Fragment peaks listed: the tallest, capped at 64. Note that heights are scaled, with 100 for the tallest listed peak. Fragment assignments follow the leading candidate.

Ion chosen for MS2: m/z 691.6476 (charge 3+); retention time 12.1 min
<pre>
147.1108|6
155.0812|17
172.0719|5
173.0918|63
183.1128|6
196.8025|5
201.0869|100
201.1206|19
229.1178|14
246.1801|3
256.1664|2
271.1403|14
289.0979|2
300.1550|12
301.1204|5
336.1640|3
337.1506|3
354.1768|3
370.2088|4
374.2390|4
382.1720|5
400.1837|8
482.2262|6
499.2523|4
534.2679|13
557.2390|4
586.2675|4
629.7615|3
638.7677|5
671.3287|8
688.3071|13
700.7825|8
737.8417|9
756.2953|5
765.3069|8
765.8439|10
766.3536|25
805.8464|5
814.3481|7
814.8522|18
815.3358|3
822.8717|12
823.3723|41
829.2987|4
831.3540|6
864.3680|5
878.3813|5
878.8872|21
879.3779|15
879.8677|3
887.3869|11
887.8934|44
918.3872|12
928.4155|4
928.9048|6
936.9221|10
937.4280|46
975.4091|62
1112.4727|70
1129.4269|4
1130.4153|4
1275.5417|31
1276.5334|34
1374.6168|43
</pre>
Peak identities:
| m/z | ion |
|---|---|
| 147.1108 | y_1 |
| 246.1801 | y_2 |
| 374.2390 | y_4 |
| 534.2679 | y_5 |
| 671.3287 | y_6 |
| 336.1640 | y_6^2+ |
| 831.3540 | y_7 |
| 918.3872 | y_8 |
| 975.4091 | y_9 |
| 1112.4727 | y_10 |
| 1275.5417 | y_11 |
| 1374.6168 | y_12 |
| 765.8439 | y_14^2+ |
| 822.8717 | y_15^2+ |
| 887.3869 | y_16^2+ |
| 936.9221 | y_17^2+ |
| 201.0869 | b_2 |
| 300.1550 | b_3 |
| 814.3481 | y_7-NH3 |
| 629.7615 | y_11-NH3^2+ |
| 878.3813 | y_16-H2O^2+ |
| 878.8872 | y_16-NH3^2+ |
| 928.4155 | y_17-NH3^2+ |
| 173.0918 | a_2 |
| 172.0719 | internal NG |
| 201.1206 | internal EV-CO |
| 229.1178 | internal EV |
| 256.1664 | internal GVV |
| 271.1403 | internal NGV |
| 370.2088 | internal NGVV |
| 400.1837 | internal VENG |
Assignment: AEVENGVVYHGSC[Carbamidomethyl]HC[Carbamidomethyl]GAVK
Conf.: 99%
Modifications: carbamidomethylation on C13 and carbamidomethylation on C15
Calculated monoisotopic mass: 2071.9204 Da
Matched intensity: 61%
Protein match: CENP-V/GFA domain-containing protein (SMACR_01804, A0A8S9A3H4)
Protein's organism: Sordaria macrospora
Measured neutral mass: 2071.921 Da
Residues whose order the peaks leave open: A1-E2, G6-V7, G16-A17

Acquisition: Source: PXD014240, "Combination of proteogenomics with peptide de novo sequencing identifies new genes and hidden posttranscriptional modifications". The analysed material came from Sordaria macrospora. Conditions of this sample: strain: R19027 (wild type); genotype: wild type; genome: PRJNA391581; material: mycelium; time: 7 days; medium: BMM liquid medium; method: trypsin digestion, pH 8. Cleavage enzyme: trypsin.